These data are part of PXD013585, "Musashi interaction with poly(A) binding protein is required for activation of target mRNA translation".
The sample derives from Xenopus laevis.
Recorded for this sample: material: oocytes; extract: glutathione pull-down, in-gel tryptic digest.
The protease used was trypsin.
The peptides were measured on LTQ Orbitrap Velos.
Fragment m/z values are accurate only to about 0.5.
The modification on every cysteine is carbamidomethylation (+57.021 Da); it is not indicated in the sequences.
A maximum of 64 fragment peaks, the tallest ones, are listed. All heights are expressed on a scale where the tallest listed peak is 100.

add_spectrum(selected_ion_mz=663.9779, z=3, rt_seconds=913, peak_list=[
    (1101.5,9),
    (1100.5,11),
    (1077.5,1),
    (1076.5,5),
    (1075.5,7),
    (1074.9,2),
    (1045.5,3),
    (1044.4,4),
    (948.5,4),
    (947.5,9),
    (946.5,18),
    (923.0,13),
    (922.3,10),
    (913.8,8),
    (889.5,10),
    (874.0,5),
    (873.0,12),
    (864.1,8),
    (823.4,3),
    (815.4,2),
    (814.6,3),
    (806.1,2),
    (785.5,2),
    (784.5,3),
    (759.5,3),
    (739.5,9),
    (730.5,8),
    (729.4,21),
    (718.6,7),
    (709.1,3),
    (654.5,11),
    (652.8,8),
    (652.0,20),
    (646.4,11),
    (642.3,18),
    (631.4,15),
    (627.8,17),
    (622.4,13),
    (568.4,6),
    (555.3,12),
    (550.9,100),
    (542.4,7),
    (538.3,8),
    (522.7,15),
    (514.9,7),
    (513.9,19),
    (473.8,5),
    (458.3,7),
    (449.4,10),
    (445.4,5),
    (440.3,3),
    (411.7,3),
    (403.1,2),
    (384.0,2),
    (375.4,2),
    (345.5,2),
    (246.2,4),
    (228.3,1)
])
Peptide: SMHQAQTMEGCSSPIVVK
Estimated probability: 55%
Lower-ranked matches: AM(ox)HQAQTMEGCSSPIVVK (confidence 25%); AMHQSQTMEGCSSPIVVK (confidence 15%)
Observed mass: 1988.912 Da
Peak annotations for the leading candidate:
246.2: y2
440.3: y4-H2O
445.4: y8^2
458.3: y4
473.8: y9^2
513.9: b9-H2O^2
522.7: b9^2
542.4: b10-H2O^2
550.9: b10^2
555.3: y5 or b5
622.4: b11-H2O^2
631.4: b11^2
654.5: y12^2
729.4: y7
730.5: y7 13C
784.5: b7
823.4: b15^2
864.1: b16-H2O^2
873.0: b16^2
889.5: y8
922.3: b17^2
946.5: y9
947.5: y9 13C
1044.4: b9
1045.5: b9 13C
1075.5: y10
1076.5: y10 13C